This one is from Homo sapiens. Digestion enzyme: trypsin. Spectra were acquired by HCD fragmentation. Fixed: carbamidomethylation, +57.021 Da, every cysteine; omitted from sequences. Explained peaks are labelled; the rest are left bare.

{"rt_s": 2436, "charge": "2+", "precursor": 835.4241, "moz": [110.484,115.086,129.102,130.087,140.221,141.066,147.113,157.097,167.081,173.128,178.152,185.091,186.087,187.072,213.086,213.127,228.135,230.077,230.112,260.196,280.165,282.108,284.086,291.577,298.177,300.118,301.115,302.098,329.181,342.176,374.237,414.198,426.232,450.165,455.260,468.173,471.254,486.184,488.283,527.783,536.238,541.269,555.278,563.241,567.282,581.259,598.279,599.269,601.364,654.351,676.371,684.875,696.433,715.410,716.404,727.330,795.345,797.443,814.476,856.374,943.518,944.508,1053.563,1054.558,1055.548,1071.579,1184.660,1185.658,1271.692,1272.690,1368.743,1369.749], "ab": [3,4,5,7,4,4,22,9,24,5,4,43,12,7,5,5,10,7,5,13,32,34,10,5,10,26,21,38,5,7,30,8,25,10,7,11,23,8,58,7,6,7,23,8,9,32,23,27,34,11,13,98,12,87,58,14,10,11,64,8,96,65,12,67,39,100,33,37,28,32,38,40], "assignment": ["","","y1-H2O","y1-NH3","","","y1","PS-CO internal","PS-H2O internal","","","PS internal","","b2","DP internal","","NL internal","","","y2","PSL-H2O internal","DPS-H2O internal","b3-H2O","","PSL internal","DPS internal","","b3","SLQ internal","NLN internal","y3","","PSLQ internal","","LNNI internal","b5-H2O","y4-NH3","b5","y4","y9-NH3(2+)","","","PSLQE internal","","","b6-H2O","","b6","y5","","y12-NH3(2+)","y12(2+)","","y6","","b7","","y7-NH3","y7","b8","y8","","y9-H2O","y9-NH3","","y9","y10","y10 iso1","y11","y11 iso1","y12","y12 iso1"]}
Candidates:
- AN(+0.98)DPSLQEVNLNNIK, firm
Molecular formula: C70H116N20O27
Calculated monoisotopic mass: 1668.8319 Da
Precursor mass error: +1.1 ppm
Intensity explained: 80%
Backbone bonds with an ion: 13 of 14
Precursor neutral mass: 1668.834 Da